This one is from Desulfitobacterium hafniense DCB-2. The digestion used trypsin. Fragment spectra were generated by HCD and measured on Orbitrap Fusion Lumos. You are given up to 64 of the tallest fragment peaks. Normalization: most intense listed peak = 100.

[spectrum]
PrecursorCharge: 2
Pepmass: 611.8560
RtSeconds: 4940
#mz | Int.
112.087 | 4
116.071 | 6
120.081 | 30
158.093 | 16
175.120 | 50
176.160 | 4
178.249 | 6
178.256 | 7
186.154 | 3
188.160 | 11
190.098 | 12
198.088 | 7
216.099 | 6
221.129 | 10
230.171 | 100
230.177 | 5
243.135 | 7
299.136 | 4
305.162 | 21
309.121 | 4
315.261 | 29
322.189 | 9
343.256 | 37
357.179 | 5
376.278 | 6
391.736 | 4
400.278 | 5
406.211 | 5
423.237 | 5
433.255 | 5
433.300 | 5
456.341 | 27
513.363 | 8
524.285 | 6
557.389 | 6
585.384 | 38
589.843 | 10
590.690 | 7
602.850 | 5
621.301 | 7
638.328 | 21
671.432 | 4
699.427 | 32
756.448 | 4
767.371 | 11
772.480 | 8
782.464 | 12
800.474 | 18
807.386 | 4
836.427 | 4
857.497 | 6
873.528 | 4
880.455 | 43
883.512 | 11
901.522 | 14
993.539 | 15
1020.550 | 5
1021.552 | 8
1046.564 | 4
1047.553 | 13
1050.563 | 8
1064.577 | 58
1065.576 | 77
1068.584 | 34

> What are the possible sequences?
[TMT6plex]-ILENTTFR
Chance of being right: 99%

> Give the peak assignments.
175.120 y1, 322.189 y2, 423.237 y3, 524.285 y4, 638.328 y5, 767.371 y6, 880.455 y7, 343.256 b1, 456.341 b2, 585.384 b3, 699.427 b4, 800.474 b5, 901.522 b6, 158.093 y1-NH3, 305.162 y2-NH3, 406.211 y3-NH3, 621.301 y5-NH3, 782.464 b5-H2O, 883.512 b6-H2O, 315.261 a1, 557.389 a3, 671.432 a4, 772.480 a5, 873.528 a6, 602.850 precursor-H2O^2, 198.088 int(NT-H2O), 216.099 int(NT), 243.135 int(LE), 357.179 int(LEN), 112.087 imm. R-NH3, 120.081 imm. F, 230.171 tag ion